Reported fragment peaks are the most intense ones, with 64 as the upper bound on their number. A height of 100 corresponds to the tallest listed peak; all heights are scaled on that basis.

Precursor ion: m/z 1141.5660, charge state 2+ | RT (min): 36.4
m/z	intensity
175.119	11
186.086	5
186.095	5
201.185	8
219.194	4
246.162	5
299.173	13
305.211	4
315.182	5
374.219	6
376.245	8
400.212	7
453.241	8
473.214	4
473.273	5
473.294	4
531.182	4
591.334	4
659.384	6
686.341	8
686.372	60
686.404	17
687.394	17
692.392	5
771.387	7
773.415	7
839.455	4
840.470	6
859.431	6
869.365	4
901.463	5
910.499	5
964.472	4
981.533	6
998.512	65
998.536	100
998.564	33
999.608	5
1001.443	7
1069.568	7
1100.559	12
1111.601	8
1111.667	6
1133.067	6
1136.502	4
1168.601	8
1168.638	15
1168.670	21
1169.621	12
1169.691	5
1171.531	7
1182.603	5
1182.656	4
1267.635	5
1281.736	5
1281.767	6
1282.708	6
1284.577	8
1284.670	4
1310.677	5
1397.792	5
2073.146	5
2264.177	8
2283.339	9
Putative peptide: NAITANWDDIGIPQNSVVQAR
ID confidence: high, 99%
Modified residues: none
Share of listed intensity explained: 34%
Bond coverage: 12 of 20
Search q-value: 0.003
Neutral mass: 2281.117 Da
Stretches of unproven order: N1-A2, A5-W7, P13-Q14, S16-V18, Q19-A20
Peak identities: y1 = 175.119; b2 = 186.086; b3 = 299.173; y3 = 374.219; b4 = 400.212; b5-H2O = 453.241; int TANW = 473.214; int NWDD = 531.182; y6 = 659.384; b7 = 771.387; y7 = 773.415; b8-NH3 = 869.365; y9 = 998.536; b9 = 1001.443; y10 = 1111.601; precursor-NH3^2 = 1133.067; y11 = 1168.638; b11 = 1171.531; y12 = 1281.736

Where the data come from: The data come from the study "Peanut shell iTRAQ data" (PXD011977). The specimen is from Arachis hypogaea. Sample details: run type: fraction series; material: shell; extract: high-pH reversed-phase peptide fraction; itraq channels: mixed treatment conditions. Digestion: trypsin. Tandem mass spectra were obtained on TripleTOF 5600.